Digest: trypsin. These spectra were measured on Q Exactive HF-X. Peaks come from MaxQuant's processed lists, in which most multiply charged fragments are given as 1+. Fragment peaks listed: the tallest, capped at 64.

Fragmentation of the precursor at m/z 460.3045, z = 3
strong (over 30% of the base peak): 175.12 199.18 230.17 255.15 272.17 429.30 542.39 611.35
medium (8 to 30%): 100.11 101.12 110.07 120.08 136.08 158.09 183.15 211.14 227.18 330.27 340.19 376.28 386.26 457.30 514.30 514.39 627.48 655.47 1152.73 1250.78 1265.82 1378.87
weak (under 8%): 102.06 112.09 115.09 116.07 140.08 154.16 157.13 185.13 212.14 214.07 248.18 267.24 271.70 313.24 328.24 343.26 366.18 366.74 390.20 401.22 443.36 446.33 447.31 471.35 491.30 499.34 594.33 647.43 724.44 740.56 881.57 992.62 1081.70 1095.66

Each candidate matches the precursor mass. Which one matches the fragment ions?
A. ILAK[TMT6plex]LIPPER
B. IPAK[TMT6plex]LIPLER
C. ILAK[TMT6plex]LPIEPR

Answer: C (ILAK[TMT6plex]LPIEPR).

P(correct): 99%
Fragment annotation:
- 102.06: immonium E
- 112.09: immonium R-NH3
- 157.13: int. LA-CO
- 158.09: y1-NH3+
- 175.12: y1+
- 183.15: int. LP-CO
- 185.13: int. LA
- 199.18: a2+
- 211.14: int. LP
- 227.18: b2+
- 230.17: whole tag
- 255.15: y2-NH3+
- 272.17: y2+
- 328.24: b4++
- 340.19: int. PIE
- 401.22: y3+
- 429.30: int. AK[TMT6plex]
- 443.36: int. K[TMT6plex]L-CO
- 471.35: int. K[TMT6plex]L
- 514.30: y4+
- 542.39: int. LAK[TMT6plex]
- 594.33: y5-NH3+
- 611.35: y5+
- 627.48: a4+
- 655.47: b4+
- 724.44: y6+
- 1081.70: y7+
- 1152.73: y8+
- 1265.82: y9+